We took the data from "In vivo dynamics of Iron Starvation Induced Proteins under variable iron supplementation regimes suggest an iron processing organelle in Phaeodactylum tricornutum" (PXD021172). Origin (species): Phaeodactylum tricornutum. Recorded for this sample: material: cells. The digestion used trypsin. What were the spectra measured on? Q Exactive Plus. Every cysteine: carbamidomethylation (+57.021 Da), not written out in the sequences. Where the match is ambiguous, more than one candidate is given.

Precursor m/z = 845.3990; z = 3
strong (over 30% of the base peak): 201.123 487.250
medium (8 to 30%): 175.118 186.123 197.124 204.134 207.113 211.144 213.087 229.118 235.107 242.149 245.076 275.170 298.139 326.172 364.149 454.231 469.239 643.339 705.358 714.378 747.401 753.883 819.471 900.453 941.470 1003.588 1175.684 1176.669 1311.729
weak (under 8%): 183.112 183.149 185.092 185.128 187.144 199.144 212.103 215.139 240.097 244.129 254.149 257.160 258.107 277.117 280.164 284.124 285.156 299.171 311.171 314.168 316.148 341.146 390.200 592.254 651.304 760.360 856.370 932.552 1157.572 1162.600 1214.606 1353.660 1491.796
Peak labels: PD-CO internal (185.092), y2-H2O (186.123), a2 (201.123), y2 (204.134), SF-CO internal (207.113), NP internal (212.103), PD internal (213.087), b2 (229.118), SF internal (235.107), EQ-H2O internal (240.097), y5++ (244.129), GVP internal (254.149), y3-H2O (257.160), EQ internal (258.107), y3 (275.170), FE internal (277.117), PDA internal (284.124), b3-H2O (298.139), NPV internal (311.171), b3 (316.148), PVE internal (326.172), PDAG internal (341.146), SFE internal (364.149), y4 (390.200), PVEQ internal (454.231), y5-H2O (469.239), y5 (487.250), b5 (592.254), y7 (643.339), y8 (714.378), y9 (900.453), y11 (1157.572), y13 (1353.660)
Peptide matches:
1) DISFESLSGMNPVEQWAGVPDAGK [0.99]
PTMs: none
Chemical formula: C111H168N28O38S
Error: -1.7 ppm
Cleavages seen: 12 of 23
Protein match: Protein fucoxanthin chlorophyll a/c protein (Lhcf16, B7FV42)
Protein positions: 98-121
Neutral mass: 2533.175 Da
Residues the ladder does not order: D1-I2, F4-E5, S6-N11, P12-V13, E14-Q15, G18-V19, G23-K24
Probable co-eluting peptide: VVDEATAALFLAALER (2+), giving y1 (175.118), b2 (199.144), b3 (314.168), y7 (819.471), y8 (932.552), y9 (1003.588)